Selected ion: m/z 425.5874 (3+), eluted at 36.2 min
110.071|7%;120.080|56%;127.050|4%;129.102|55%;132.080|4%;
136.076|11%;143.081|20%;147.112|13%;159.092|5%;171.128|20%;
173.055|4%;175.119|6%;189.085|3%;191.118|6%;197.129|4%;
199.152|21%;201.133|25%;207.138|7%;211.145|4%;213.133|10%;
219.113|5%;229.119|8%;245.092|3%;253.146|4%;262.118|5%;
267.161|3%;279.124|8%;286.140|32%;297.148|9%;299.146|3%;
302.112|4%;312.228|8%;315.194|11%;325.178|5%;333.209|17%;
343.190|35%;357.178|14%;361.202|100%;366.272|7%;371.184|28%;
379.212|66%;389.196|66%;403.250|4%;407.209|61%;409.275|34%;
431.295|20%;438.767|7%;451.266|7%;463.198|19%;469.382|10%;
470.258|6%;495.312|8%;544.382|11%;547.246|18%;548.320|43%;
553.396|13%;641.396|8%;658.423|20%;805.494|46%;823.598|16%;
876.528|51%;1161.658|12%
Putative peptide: IGDLAFNLGVKK (99%)
Modified residues: none
Explained intensity: 32%
Cleavages seen: 8 of 11
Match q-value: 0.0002
Specificity: one end was not made by the enzyme
Ion assignments: 147.112 = y1, 431.295 = y4, 544.382 = y5, 658.423 = y6, 805.494 = y7, 403.250 = y7^2, 876.528 = y8, 438.767 = y8^2, 495.312 = y9^2, 1161.658 = y11, 286.140 = b3, 470.258 = b5, 129.102 = y1-H2O, 641.396 = y6-NH3, 357.178 = internal-GDLA, 120.080 = imm F

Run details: enzyme=trypsin.